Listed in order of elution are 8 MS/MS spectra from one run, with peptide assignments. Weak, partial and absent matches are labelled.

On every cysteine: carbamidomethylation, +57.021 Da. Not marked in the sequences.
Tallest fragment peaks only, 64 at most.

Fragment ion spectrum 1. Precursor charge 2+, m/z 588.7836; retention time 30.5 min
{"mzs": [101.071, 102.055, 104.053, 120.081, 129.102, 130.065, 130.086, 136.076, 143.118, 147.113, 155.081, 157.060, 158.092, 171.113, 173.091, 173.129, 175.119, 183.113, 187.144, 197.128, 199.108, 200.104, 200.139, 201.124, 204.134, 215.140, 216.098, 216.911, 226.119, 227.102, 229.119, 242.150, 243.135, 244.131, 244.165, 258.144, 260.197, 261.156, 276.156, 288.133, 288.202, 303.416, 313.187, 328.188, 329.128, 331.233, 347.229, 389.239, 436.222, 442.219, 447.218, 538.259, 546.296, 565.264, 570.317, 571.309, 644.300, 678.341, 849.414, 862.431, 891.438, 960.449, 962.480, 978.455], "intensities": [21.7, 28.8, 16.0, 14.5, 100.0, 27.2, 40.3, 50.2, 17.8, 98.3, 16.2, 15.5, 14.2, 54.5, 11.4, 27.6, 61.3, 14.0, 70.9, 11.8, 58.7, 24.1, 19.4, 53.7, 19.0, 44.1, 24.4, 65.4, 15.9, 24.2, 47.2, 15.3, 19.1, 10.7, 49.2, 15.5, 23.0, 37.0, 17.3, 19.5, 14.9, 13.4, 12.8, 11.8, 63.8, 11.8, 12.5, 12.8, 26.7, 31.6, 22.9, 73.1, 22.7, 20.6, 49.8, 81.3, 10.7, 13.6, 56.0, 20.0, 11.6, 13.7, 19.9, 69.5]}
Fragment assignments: 147.113 (y1 +K), 849.414 (y8), 978.455 (y9 +E), 538.259 (y10²⁺ +P), 199.108 (b2 +TP), 129.102 (y1-H2O), 130.086 (y1-NH3), 960.449 (y9-H2O), 171.113 (a2), 102.055 (imm(E))
Ranked matches:
- TPEGESCGLVK [0.85]

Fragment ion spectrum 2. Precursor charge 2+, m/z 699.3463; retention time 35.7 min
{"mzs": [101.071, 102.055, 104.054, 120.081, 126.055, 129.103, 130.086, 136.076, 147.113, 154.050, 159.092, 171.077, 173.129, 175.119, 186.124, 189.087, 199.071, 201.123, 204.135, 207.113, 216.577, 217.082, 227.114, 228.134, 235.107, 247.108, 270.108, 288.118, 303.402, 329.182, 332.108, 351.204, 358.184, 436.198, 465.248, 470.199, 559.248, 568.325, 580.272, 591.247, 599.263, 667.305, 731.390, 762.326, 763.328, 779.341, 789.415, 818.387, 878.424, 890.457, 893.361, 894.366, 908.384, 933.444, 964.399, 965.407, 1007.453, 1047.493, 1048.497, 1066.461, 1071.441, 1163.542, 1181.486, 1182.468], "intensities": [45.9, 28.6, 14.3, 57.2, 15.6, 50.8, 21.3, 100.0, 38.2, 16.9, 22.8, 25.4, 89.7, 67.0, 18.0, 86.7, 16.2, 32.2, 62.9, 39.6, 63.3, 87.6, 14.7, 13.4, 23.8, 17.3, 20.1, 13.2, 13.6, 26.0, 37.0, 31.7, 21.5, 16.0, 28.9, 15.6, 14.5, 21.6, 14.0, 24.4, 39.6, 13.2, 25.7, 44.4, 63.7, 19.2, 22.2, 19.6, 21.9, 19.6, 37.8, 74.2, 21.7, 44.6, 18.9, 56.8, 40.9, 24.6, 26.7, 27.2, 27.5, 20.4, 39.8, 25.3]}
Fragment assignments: 147.113 (y1 +K), 204.135 (y2 +G), 351.204 (y3 +F), 465.248 (y4 +N), 580.272 (y5 +N(deam)), 667.305 (y6 +S), 358.184 (b3 +SRN), 568.325 (b5 +PI), 731.390 (b6 +Y), 933.444 (b8 +SN(deam)), 1047.493 (b9 +N), 129.103 (y1-H2O), 130.086 (y1-NH3), 186.124 (y2-H2O), 227.114 (b2-NH3), 120.081 (imm(F)), 136.076 (imm(Y)), 1048.497 (b9 isotope)
Ranked matches:
- SRNPIYSN(deam)NFGK [0.99]

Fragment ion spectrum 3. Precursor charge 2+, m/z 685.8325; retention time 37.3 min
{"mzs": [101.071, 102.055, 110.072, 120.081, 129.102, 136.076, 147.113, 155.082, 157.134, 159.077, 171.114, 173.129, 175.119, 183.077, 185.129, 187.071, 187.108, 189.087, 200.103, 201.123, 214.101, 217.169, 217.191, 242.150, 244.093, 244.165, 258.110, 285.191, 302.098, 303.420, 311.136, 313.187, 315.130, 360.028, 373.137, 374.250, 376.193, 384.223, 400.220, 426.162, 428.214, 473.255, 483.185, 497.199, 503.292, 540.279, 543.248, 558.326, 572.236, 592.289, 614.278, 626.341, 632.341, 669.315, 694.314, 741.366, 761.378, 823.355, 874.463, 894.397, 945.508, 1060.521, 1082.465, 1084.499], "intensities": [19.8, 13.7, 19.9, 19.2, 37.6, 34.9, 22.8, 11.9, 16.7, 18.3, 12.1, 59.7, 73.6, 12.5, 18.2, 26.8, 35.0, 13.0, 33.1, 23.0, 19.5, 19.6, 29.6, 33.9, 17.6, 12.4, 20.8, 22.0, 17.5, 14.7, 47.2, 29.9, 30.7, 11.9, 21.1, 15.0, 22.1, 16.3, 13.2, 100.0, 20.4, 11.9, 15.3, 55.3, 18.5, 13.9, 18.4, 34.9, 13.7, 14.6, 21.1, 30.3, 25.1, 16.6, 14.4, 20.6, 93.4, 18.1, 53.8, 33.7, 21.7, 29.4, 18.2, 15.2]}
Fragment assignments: 175.119 (y1 +R), 376.193 (y3 +SN), 626.341 (y5 +HL), 741.366 (y6 +D), 1084.499 (y9 +DDI), 592.289 (y10²⁺ +V), 187.071 (b2 +AD), 159.077 (a2), 110.072 (imm(H))
Ranked matches:
- ADVDDIDHLSNR as its M+1 isotope [0.50]

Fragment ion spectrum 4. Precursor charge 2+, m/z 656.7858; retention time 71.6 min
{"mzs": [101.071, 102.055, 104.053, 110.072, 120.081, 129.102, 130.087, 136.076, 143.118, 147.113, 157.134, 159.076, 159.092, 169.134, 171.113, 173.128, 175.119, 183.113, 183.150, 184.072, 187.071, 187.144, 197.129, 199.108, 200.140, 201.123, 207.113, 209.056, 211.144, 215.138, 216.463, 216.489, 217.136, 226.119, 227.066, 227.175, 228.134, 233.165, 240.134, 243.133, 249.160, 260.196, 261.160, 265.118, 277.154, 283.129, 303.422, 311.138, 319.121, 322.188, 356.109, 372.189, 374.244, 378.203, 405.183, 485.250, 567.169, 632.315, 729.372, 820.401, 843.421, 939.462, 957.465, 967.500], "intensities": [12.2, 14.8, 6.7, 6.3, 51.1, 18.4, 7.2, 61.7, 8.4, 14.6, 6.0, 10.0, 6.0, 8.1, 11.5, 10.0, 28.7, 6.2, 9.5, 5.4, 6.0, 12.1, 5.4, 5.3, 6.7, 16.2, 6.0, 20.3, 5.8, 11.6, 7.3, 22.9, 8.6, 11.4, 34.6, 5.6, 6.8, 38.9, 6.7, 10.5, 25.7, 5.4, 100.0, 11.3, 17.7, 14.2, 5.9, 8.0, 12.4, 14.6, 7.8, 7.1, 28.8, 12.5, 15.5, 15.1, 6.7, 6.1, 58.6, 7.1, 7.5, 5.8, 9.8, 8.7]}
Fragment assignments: 175.119 (y1 +R), 322.188 (y2 +F), 485.250 (y3 +Y), 632.315 (y4 +F), 729.372 (y5 +P), 843.421 (y6 +N), 957.465 (y7 +N), 227.066 (b2 +ED(-h2o)), 356.109 (b3 +E), 209.056 (b2-H2O), 567.169 (b5-NH3), 102.055 (a1), 120.081 (imm(F)), 136.076 (imm(Y))
Ranked matches:
- ED(-h2o)ENNPFYFR [0.60]
- E(-h2o)DENNPFYFR [0.25]
The site of the modification is ambiguous.

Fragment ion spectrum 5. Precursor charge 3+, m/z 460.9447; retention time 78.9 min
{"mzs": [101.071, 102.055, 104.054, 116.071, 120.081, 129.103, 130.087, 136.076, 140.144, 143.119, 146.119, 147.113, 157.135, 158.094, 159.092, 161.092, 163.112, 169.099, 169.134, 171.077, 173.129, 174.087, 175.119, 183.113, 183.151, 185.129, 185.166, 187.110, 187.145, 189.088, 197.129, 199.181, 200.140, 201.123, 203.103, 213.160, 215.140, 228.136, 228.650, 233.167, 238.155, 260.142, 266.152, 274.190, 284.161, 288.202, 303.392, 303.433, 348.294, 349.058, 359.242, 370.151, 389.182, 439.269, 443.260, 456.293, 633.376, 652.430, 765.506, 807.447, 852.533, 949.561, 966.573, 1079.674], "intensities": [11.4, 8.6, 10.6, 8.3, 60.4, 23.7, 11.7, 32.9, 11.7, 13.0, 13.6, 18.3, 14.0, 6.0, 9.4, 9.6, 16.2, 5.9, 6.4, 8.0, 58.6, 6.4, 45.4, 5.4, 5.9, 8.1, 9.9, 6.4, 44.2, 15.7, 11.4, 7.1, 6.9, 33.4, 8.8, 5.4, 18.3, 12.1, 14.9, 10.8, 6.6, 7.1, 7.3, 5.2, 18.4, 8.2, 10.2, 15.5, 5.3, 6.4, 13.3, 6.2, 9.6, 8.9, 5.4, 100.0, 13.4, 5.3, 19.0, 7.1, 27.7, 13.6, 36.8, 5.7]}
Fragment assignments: 175.119 (y1 +R), 288.202 (y2 +L), 359.242 (y3 +A), 456.293 (y4 +P), 228.650 (y4²⁺), 765.506 (y7 +LT(-h2o)L), 852.533 (y8 +S), 966.573 (y9 +N), 1079.674 (y10 +L), 201.123 (b2 +IS), 158.094 (y1-NH3), 439.269 (y4-NH3), 949.561 (y9-NH3), 183.113 (b2-H2O), 284.161 (b3-H2O), 173.129 (a2), 157.135 (int AL-CO), 161.092 (int ST-CO), 169.099 (int PA), 169.134 (int LT(-h2o)-CO), 171.077 (int ST-H2O), 185.129 (int AL), 187.145 (int TL-CO), 189.088 (int ST), 197.129 (int LT(-h2o)), 200.140 (int LN-CO), 215.140 (int TL), 228.136 (int LN)
Ranked matches:
- ISTLNSLT(-h2o)LPALR [0.80]

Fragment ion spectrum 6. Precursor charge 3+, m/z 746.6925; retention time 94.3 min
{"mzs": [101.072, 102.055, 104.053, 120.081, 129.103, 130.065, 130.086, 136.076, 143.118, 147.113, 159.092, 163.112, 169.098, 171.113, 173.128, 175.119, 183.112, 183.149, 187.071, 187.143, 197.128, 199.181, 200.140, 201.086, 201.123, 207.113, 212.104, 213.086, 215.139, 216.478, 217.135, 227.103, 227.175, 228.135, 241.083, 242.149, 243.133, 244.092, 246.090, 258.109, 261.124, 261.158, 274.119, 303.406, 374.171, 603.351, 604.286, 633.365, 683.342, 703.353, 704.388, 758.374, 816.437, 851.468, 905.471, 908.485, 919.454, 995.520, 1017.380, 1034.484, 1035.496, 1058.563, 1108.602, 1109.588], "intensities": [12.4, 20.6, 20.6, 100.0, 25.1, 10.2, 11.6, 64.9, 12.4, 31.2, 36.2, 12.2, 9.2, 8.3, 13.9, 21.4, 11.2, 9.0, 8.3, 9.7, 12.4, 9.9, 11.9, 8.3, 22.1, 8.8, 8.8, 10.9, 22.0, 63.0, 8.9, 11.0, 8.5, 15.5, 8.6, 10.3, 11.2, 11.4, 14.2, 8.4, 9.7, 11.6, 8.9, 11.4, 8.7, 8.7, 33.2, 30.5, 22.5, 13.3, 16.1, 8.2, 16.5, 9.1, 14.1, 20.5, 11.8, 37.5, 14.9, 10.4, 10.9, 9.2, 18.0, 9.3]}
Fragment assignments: 147.113 (y1 +K), 633.365 (y5), 704.388 (y6 +A), 851.468 (y7 +F), 908.485 (y8 +G), 995.520 (y9 +S), 1108.602 (y10 +L), 258.109 (b2 +QE), 1017.380 (b9), 129.103 (y1-H2O), 130.086 (y1-NH3), 241.083 (b2-NH3), 101.072 (a1), 374.171 (int PEF), 102.055 (imm(E)), 120.081 (imm(F))
Ranked matches:
- QEEENEGSNILSGFAPEFLK [0.90]

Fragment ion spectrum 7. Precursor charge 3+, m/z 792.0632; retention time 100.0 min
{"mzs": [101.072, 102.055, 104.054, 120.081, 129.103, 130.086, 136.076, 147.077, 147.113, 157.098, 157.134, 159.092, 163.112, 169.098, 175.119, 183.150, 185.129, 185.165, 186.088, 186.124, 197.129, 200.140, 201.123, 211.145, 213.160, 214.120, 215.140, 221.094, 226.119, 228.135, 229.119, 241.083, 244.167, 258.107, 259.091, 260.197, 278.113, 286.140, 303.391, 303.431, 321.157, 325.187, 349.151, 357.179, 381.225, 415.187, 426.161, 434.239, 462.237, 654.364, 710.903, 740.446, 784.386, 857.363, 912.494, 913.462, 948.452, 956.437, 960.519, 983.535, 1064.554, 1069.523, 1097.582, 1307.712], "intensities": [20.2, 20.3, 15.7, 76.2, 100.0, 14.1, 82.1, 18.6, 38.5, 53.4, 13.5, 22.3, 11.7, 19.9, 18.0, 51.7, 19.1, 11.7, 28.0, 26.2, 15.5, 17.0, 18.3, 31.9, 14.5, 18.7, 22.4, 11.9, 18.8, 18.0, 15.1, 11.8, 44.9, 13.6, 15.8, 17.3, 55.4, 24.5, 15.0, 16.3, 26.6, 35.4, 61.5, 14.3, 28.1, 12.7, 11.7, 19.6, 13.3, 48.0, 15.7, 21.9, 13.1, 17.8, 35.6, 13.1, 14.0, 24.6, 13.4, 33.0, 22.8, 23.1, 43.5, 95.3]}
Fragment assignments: 147.113 (y1 +K), 260.197 (y2 +I), 960.519 (y8), 278.113 (b3 +GGY), 349.151 (b4 +A), 462.237 (b5 +I), 129.103 (y1-H2O), 130.086 (y1-NH3), 321.157 (a4), 434.239 (a5), 101.072 (imm(Q)), 102.055 (imm(E)), 104.054 (imm(M)), 120.081 (imm(F)), 136.076 (imm(Y))
Ranked matches:
- GGYAIPAFNFNNM(ox)EQMQAIIK as its M+1 isotope [0.60]

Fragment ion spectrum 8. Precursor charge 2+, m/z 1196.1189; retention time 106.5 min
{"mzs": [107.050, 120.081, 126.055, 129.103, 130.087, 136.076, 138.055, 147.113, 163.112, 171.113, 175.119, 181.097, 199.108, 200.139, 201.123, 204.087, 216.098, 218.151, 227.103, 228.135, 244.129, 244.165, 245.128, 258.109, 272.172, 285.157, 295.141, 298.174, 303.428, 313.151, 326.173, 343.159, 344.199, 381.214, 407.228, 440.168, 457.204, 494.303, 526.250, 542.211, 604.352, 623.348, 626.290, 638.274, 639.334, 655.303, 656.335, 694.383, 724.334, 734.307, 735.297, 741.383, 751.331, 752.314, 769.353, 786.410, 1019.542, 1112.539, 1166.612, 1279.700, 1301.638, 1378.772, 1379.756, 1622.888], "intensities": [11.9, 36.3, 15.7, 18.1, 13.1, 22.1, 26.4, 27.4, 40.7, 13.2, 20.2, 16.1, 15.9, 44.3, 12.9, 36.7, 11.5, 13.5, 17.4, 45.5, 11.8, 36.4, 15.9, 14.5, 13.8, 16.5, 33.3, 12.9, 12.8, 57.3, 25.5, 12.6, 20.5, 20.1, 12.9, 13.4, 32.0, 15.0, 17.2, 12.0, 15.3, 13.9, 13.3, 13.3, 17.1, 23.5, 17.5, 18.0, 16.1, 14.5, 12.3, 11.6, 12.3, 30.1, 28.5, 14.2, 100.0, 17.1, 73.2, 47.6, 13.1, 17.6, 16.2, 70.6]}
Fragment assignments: 147.113 (y1 +K), 218.151 (y2 +A), 381.214 (y3 +Y), 494.303 (y4 +L), 623.348 (y5 +E), 694.383 (y6 +A), 1019.542 (y9 +PEV), 1166.612 (y10 +F), 1279.700 (y11 +I), 1378.772 (y12 +V), 1622.888 (y14 +PF), 228.135 (b2 +NL), 285.157 (b3 +G), 457.204 (b5 +GD), 129.103 (y1-H2O), 130.087 (y1-NH3), 201.123 (y2-NH3), 751.331 (b8-NH3), 200.139 (a2), 171.113 (int LG), 199.108 (int PE-CO), 227.103 (int PE), 245.128 (int PF), 326.173 (int PEV), 344.199 (int PFV), 526.250 (int PEVAE), 604.352 (int PFVIF), 639.334 (int PEVAEL), 120.081 (imm(F)), 136.076 (imm(Y))
Ranked matches:
- NLGGDPVN(deam)PFVIFPEVAELYAK as its M+1 isotope [0.90]

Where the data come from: Proteolysis was carried out with trypsin. Fragmented using HCD.